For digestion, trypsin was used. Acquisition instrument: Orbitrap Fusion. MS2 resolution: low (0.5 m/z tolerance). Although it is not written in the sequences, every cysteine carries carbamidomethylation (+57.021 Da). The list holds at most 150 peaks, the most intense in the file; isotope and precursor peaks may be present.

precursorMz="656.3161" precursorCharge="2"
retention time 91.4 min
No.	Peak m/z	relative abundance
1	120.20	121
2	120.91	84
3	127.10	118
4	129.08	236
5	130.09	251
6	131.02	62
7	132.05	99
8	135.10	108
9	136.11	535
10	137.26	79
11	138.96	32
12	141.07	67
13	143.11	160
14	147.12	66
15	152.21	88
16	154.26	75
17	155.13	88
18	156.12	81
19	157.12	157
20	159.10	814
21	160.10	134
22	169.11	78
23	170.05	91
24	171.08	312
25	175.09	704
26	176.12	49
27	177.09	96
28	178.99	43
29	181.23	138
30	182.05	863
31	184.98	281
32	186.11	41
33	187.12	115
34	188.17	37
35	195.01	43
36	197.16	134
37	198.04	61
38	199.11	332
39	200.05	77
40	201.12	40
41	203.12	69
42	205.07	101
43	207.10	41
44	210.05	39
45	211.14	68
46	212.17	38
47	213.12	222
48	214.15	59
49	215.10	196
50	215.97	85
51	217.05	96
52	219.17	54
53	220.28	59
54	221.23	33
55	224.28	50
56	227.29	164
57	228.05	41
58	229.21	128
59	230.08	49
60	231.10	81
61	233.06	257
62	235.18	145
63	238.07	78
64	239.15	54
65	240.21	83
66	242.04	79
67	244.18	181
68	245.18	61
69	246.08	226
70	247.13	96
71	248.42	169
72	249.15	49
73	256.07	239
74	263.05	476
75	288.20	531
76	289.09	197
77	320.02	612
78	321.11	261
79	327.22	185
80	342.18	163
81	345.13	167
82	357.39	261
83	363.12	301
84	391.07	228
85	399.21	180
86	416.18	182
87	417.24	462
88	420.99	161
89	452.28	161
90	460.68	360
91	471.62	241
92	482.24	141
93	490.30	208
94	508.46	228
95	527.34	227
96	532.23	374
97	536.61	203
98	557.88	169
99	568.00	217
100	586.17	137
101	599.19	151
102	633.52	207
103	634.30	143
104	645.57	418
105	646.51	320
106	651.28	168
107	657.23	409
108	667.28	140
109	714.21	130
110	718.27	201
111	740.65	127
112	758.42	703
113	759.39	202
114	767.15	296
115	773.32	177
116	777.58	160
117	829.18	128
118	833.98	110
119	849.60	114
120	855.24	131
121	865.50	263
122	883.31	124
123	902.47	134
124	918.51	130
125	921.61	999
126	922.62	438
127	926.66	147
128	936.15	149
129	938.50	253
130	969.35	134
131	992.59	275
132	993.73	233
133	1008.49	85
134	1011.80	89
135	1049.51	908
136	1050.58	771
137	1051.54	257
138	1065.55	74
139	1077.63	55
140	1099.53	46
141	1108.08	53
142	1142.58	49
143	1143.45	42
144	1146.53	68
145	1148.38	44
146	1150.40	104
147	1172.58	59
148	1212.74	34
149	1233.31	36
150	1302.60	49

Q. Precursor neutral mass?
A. 1310.618 Da, which is the difference m/z − 1.00728 multiplied by 2.

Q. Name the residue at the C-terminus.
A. R = arginine.

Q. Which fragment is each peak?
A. 175.09 is y1+ +R, 288.20 is y2+ +L, 417.24 is y3+ +E, 532.23 is y4+ +D, 758.42 is y6+ +LL, 921.61 is y7+ +Y, 992.59 is y8+ +A, 1049.51 is y9+ +G, 263.05 is b2+ +DM[+15.9949], 320.02 is b3+ +G, 391.07 is b4+ +A, 667.28 is b6+ +YL, 157.12 is y1-H2O+, 399.21 is y3-H2O+, 363.12 is a4+, 136.11 is immonium Y, 759.39 is y6+ 13C, 922.62 is y7+ 13C, 1050.58 is y9+ 13C

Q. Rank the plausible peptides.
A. DM[+15.9949]GAYLLDELR, probability 99%

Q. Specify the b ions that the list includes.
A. b2, b3, b4 and b6.

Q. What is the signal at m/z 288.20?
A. The peak at m/z 288.20 is the ion y2+, which here means the last 2 residues (LR), charge 1+.

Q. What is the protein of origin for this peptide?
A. L-lysine-epsilon aminotransferase (lat, I7FH82), residues 365 to 375.